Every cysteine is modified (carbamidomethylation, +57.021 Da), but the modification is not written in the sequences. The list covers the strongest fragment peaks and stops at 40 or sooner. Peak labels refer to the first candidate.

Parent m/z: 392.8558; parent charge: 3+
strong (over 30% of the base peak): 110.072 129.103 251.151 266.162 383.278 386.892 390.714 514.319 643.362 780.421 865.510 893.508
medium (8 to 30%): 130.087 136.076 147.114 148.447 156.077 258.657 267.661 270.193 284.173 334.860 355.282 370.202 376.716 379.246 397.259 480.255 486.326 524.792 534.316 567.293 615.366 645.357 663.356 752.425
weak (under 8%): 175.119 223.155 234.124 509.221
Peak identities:
y1 +R 175.12
y4 +GTF 480.26
y5 +S 567.29
b4 509.22
Imm-Y 136.08
Proposed peptides:
* KGCYTSGTFR [90%]
Formula: C50H77N15O16S | Monoisotopic mass: 1175.5393 Da | Cleavages seen: 4 of 9 | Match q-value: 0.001 | Protein match: DNA replication licensing factor MCM3 (Mcm3, P25206) | Organism: Mus musculus | Order taken from the database: K1-Y4, G7-F9
Looks chimeric with: RILMEHIHK/3 at m/z 392.90, with y1 147.11, b2 270.19, y2 284.17, b3 383.28, b4 514.32, y4 534.32, b5 643.36, y5 663.36, b6 780.42, b7 893.51

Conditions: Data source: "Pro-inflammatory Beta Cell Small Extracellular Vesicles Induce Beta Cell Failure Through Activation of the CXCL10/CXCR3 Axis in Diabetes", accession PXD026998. Sample organism: Mus musculus. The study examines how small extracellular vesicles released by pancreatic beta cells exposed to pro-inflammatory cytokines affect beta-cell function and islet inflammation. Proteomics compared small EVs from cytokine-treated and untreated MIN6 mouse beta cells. Recorded for this sample: strain: MIN6; material: small extracellular vesicles from beta cells; treatment: pro-inflammatory cytokines. Protein cleavage by trypsin. Instrument and fragmentation method: Orbitrap Fusion Lumos, HCD.